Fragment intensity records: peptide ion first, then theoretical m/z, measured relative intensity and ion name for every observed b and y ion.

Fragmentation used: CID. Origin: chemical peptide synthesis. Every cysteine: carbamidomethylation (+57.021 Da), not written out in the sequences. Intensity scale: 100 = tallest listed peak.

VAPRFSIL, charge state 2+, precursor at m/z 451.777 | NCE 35
[132.102,2] <y1>;
[171.113,14] <b2>;
[245.186,3] <y2>;
[286.171,5] <b5^2+>;
[366.724,100] <y6^2+>;
[386.229,11] <b7^2+>;
[402.242,3] <y7^2+>;
[424.267,3] <b4>;
[479.286,1] <y4>;
[658.367,5] <b6>;
[732.440,57] <y6>;
[771.451,18] <b7>;
[803.477,1] <y7>

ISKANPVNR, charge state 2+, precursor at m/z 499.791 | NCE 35
[175.119,7] <y1>;
[201.123,2] <b2>;
[289.162,4] <y2>;
[329.218,11] <b3>;
[388.230,2] <y3>;
[400.255,100] <b4>;
[443.249,43] <y8^2+>;
[485.283,55] <y4>;
[514.298,11] <b5>;
[599.326,55] <y5>;
[670.363,56] <y6>;
[798.458,8] <y7>;
[824.462,2] <b8>;
[885.490,2] <y8>

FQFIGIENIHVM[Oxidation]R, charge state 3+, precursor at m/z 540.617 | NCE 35
[276.134,20] <b2>;
[421.223,1] <y3>;
[423.203,8] <b3>;
[457.729,3] <y7^2+>;
[514.271,3] <y8^2+>;
[558.282,4] <y4>;
[599.324,21] <y10^2+>;
[600.314,3] <b10^2+>;
[672.858,100] <y11^2+>;
[736.888,2] <y12^2+>

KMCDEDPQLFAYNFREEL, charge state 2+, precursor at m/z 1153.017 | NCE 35
[420.173,1] <b3>;
[535.200,7] <b4>;
[546.288,2] <y4>;
[632.770,1] <b10^2+>;
[651.330,2] <y10^2+>;
[664.243,3] <b5>;
[693.357,3] <y5>;
[779.270,57] <b6>;
[807.400,6] <y6>;
[876.323,1] <b7>;
[958.427,4] <b15^2+>;
[970.463,11] <y7>;
[1004.381,4] <b8>;
[1022.948,8] <b16^2+>;
[1023.449,4] <y16^2+>;
[1041.500,16] <y8>;
[1087.469,18] <b17^2+>;
[1088.969,7] <y17^2+>;
[1117.465,8] <b9>;
[1188.568,13] <y9>;
[1264.534,5] <b10>;
[1301.652,6] <y10>;
[1335.571,4] <b11>;
[1429.711,2] <y11>;
[1498.634,4] <b12>;
[1526.764,100] <y12>;
[1612.677,1] <b13>;
[1641.791,5] <y13>;
[1770.833,8] <y14>;
[1885.860,2] <y15>

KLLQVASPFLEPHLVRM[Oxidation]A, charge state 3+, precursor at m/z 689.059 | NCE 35
[242.186,6] <b2>;
[355.270,9] <b3>;
[371.705,12] <y6^2+>;
[393.191,12] <y3>;
[420.231,68] <y7^2+>;
[483.329,3] <b4>;
[484.753,3] <y8^2+>;
[492.260,21] <y4>;
[492.797,6] <b9^2+>;
[541.295,26] <y9^2+>;
[549.340,3] <b10^2+>;
[582.397,21] <b5>;
[605.344,35] <y5>;
[613.861,6] <b11^2+>;
[653.434,21] <b6>;
[662.387,26] <b12^2+>;
[663.355,26] <y11^2+>;
[706.871,26] <y12^2+>;
[730.917,18] <b13^2+>;
[740.466,18] <b7>;
[742.403,68] <y6>;
[787.459,15] <b14^2+>;
[791.924,38] <y14^2+>;
[837.519,15] <b8>;
[839.456,100] <y7>;
[855.953,12] <y15^2+>;
[912.495,50] <y16^2+>;
[915.043,6] <b16^2+>;
[968.498,41] <y8>;
[984.588,29] <b9>;
[1081.582,6] <y9>;
[1097.672,15] <b10>;
[1226.714,56] <b11>;
[1228.651,9] <y10>;
[1325.703,9] <y11>

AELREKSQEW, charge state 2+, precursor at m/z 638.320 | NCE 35
[201.087,3] <b2>;
[205.097,3] <y1>;
[334.140,3] <y2>;
[407.725,1] <b7^2+>;
[462.198,2] <y3>;
[470.272,8] <b4>;
[471.754,6] <b8^2+>;
[481.738,1] <y7^2+>;
[536.275,32] <b9^2+>;
[538.280,100] <y8^2+>;
[549.230,4] <y4>;
[599.315,10] <b5>;
[602.801,2] <y9^2+>;
[677.325,4] <y5>;
[727.410,36] <b6>;
[806.368,3] <y6>;
[814.442,5] <b7>;
[942.500,20] <b8>;
[962.469,3] <y7>;
[1071.543,3] <b9>;
[1075.553,2] <y8>

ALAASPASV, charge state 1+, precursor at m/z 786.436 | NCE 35
[256.166,5] <b3>;
[327.203,3] <b4>;
[373.208,100] <y4>;
[414.235,13] <b5>;
[460.240,29] <y5>;
[511.287,5] <b6>;
[531.277,8] <y6>;
[582.325,26] <b7>;
[602.314,17] <y7>;
[669.357,36] <b8>

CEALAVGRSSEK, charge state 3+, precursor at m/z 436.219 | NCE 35
[147.113,2] <y1>;
[290.081,9] <b2>;
[332.175,4] <y6^2+>;
[361.118,6] <b3>;
[381.709,11] <y7^2+>;
[417.227,27] <y8^2+>;
[429.219,4] <b8^2+>;
[474.202,25] <b4>;
[509.288,100] <y10^2+>;
[545.239,2] <b5>;
[573.809,9] <y11^2+>;
[580.772,3] <b11^2+>;
[663.342,2] <y6>

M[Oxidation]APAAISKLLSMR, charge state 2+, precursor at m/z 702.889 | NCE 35
[306.159,2] <y2>;
[387.170,2] <b4>;
[393.191,6] <y3>;
[458.207,5] <b5>;
[506.276,8] <y4>;
[509.808,5] <y9^2+>;
[545.326,3] <y10^2+>;
[571.291,8] <b6>;
[593.852,100] <y11^2+>;
[619.360,11] <y5>;
[629.371,5] <y12^2+>;
[658.323,32] <b7>;
[747.455,6] <y6>;
[834.487,32] <y7>;
[899.502,3] <b9>;
[947.571,18] <y8>;
[1012.586,5] <b10>;
[1018.608,10] <y9>;
[1089.645,3] <y10>;
[1186.698,23] <y11>;
[1230.658,2] <b12>

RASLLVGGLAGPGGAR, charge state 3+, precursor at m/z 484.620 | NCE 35
[229.130,6] <y5^2+>;
[257.640,2] <y6^2+>;
[293.159,4] <y7^2+>;
[303.178,2] <y3>;
[349.701,3] <y8^2+>;
[360.199,2] <y4>;
[378.212,5] <y9^2+>;
[406.722,4] <y10^2+>;
[428.262,1] <b4>;
[434.274,45] <b9^2+>;
[456.257,9] <y11^2+>;
[457.252,25] <y5>;
[469.793,100] <b10^2+>;
[498.303,25] <b11^2+>;
[514.273,76] <y6>;
[541.346,2] <b5>;
[569.341,1] <y13^2+>;
[575.341,4] <b13^2+>;
[585.310,21] <y7>;
[603.851,4] <b14^2+>;
[612.857,3] <y14^2+>;
[639.370,2] <b15^2+>;
[640.414,4] <b6>;
[697.436,2] <b7>;
[698.394,2] <y8>;
[754.457,7] <b8>;
[755.416,3] <y9>;
[867.541,3] <b9>;
[995.600,2] <b11>

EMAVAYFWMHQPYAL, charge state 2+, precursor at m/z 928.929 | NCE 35
[332.127,5] <b3>;
[431.196,3] <b4>;
[463.255,12] <y4>;
[502.233,5] <b5>;
[591.314,5] <y5>;
[633.775,1] <b10^2+>;
[665.296,9] <b6>;
[678.316,1] <y10^2+>;
[697.805,10] <b11^2+>;
[713.834,9] <y11^2+>;
[728.373,34] <y6>;
[746.331,16] <b12^2+>;
[763.368,10] <y12^2+>;
[798.887,26] <y13^2+>;
[812.365,16] <b7>;
[827.863,56] <b13^2+>;
[859.413,19] <y7>;
[863.381,100] <b14^2+>;
[864.407,46] <y14^2+>;
[998.444,10] <b8>;
[1045.492,35] <y8>;
[1129.484,16] <b9>;
[1192.561,29] <y9>;
[1266.543,8] <b10>;
[1355.624,19] <y10>;
[1394.602,22] <b11>;
[1426.661,16] <y11>;
[1525.730,3] <y12>;
[1654.718,1] <b13>

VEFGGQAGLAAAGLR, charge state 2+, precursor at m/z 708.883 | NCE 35
[229.118,4] <b2>;
[288.203,2] <y2>;
[345.224,18] <y3>;
[376.187,3] <b3>;
[416.262,24] <y4>;
[433.208,3] <b4>;
[487.299,35] <y5>;
[490.230,4] <b5>;
[521.294,2] <y12^2+>;
[558.336,41] <y6>;
[594.828,100] <y13^2+>;
[618.288,16] <b6>;
[659.349,4] <y14^2+>;
[671.420,18] <y7>;
[689.325,26] <b7>;
[728.441,71] <y8>;
[746.347,5] <b8>;
[799.478,49] <y9>;
[859.431,19] <b9>;
[927.537,11] <y10>;
[930.468,19] <b10>;
[984.559,18] <y11>;
[1001.505,15] <b11>;
[1041.580,25] <y12>;
[1072.542,12] <b12>;
[1129.564,3] <b13>;
[1188.648,14] <y13>;
[1242.648,8] <b14>

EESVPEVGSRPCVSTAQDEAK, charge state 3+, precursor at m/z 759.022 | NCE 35
[381.685,3] <y7^2+>;
[445.193,1] <b4>;
[603.277,1] <y11^2+>;
[753.354,2] <y14^2+>;
[802.888,3] <y15^2+>;
[907.423,1] <b17^2+>;
[915.936,100] <y17^2+>;
[965.470,1] <y18^2+>;
[1008.986,6] <y19^2+>